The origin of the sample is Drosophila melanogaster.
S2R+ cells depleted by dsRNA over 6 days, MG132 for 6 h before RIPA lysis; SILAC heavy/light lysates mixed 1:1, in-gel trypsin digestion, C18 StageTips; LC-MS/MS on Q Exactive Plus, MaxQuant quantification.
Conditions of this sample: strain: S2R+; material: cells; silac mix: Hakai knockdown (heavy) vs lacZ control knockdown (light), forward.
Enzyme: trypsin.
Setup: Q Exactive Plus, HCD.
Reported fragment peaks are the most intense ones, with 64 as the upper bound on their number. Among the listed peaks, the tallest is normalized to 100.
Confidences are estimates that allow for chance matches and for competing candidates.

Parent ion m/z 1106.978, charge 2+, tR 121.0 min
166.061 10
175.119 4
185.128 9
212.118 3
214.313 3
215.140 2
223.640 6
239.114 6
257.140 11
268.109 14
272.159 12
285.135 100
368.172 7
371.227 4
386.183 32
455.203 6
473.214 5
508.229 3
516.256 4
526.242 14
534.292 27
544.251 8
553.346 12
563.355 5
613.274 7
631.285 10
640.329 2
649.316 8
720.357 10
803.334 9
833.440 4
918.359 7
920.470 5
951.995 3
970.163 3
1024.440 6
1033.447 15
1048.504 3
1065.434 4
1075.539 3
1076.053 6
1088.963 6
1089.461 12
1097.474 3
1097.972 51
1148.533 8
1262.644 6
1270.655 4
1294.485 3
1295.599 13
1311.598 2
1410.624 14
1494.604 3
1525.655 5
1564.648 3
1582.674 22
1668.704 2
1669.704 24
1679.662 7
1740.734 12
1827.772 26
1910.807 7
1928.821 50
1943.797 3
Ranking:
#1 FHTSASGDDFC(+125.05)SLADYVSR(+10.01) [99%]
Modified residues: N-ethylmaleimide on C11 and a heavy SILAC label on R19; Chemical formula: C89[13C]6H135N21[15N]4O34S; Theoretical neutral mass: 2211.9407 Da; Cleavages seen: 18 of 18; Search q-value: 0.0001; Protein's organism: Drosophila melanogaster; Observed mass: 2211.941 Da; Order not shown by the fragments: none
Fragment annotation:
185.128: y1
239.114: internal HT
257.140: a2
272.159: y2
285.135: b2
368.172: b3-H2O
371.227: y3
386.183: b3
455.203: b4-H2O
473.214: b4
516.256: a5
526.242: b5-H2O
534.292: y4
544.251: b5
613.274: b6-H2O
631.285: b6
649.316: y5
720.357: y6
803.334: b8
833.440: y7
918.359: b9
920.470: y8
1024.440: y18-H2O++
1033.447: y18++
1065.434: b10
1097.972: precursor-H2O++
1148.533: y9
1295.599: y10
1410.624: y11
1525.655: y12
1564.648: b14
1582.674: y13
1669.704: y14
1679.662: b15
1740.734: y15
1827.772: y16
1910.807: y17-H2O
1928.821: y17